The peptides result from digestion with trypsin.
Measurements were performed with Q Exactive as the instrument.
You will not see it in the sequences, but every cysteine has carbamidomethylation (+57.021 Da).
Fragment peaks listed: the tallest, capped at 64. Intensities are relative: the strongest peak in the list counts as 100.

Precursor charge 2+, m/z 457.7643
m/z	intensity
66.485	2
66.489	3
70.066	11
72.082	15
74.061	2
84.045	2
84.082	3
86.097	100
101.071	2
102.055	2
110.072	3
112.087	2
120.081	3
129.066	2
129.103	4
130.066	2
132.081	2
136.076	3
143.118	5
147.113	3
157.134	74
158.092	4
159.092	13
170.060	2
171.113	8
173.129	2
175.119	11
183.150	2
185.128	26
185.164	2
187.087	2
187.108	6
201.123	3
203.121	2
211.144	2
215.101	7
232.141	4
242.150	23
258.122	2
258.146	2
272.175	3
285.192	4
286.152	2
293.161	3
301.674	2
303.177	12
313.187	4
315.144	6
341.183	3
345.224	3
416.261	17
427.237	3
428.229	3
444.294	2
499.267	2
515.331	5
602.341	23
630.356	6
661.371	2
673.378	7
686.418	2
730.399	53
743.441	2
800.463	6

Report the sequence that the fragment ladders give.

Converting the precursor at m/z 457.7643 (2+) to neutral mass gives 913.514 Da.

From a start of water plus a proton (19.018), the y ions read from the C-terminal end:
y1 175.119: +156.101 = R
y2 232.141: +57.022 = G
y3 303.177: +71.036 = A
y4 416.261: +113.084 = L/I
y5 602.341: +186.080 = W
y6 673.378: +71.037 = A
y7 730.399: +57.021 = G
End of the y ladder to MH+: 184.12 = a gap that may be A + L/I (this step gives no order)

b ions in order from the N-terminus, measured from a proton (1.007):
b2 185.128: +184.121 = a gap that may be A + L/I (this step gives no order)
b3 242.150: +57.022 = G
b4 313.187: +71.037 = A
b5 499.267: +186.080 = W

That gives (184.121 Da)GAWLAGR; these steps do not settle the rest. L = Leu or Ile.

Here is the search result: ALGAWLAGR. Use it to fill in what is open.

184.121: AL, 184.121 by calculation
The whole peptide comes to 913.513 Da, against 913.514 measured.

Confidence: 99%
Labelled peaks:
- 86.097: immonium L/I
- 101.071: int(GA-28)
- 112.087: immonium R-17
- 129.066: int(GA)
- 143.118: int(LG-28)
- 157.134: a2
- 158.092: y1-17
- 159.092: immonium W
- 171.113: int(LG)
- 175.119: y1
- 185.128: b2
- 232.141: y2
- 242.150: b3
- 258.122: int(AW)
- 285.192: a4
- 286.152: y3-17
- 293.161: y5-17^2+
- 301.674: y5^2+
- 303.177: y3
- 313.187: b4
- 315.144: int(GAW)
- 416.261: y4
- 428.229: int(LGAW)
- 499.267: b5
- 602.341: y5
- 673.378: y6
- 730.399: y7